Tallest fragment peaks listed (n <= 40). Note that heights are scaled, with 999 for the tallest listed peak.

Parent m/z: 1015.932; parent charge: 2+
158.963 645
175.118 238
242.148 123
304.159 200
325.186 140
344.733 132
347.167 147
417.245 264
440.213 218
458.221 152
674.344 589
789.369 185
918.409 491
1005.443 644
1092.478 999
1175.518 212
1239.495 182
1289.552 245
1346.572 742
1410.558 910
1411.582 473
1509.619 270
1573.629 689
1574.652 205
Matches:
1) AGITDYGNM(+15.99)SSEDQELER - confident, 99%
PTMs: oxidation on M9
Monoisotopic mass: 2029.8535 Da
Observed mass: 2029.849 Da
Stretches of unproven order: A1-I3, T4-D5, G7-N8, Q14-E15
Assigned peaks: y1+ at 175.118 | y2+ at 304.159 | y3+ at 417.245 | y5+ at 674.344 | y6+ at 789.369 | y7+ at 918.409 | y8+ at 1005.443 | y9+ at 1092.478 | y10+ at 1239.495 | y12+ at 1410.558 | y13+ at 1573.629 | b3+ at 242.148 | b5+ at 458.221 | y11-CH4SO+ at 1289.552 | y12-CH4SO+ at 1346.572 | b4-H2O+ at 325.186 | b5-H2O+ at 440.213

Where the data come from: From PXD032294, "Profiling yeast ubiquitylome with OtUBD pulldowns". Taxon: Saccharomyces cerevisiae. Conditions of this sample: material: whole cell lysate, affinity pulldown eluate; medium: YPD; time: mid-exponential phase. Protein digestion was performed with trypsin. Instrument of acquisition: Q Exactive.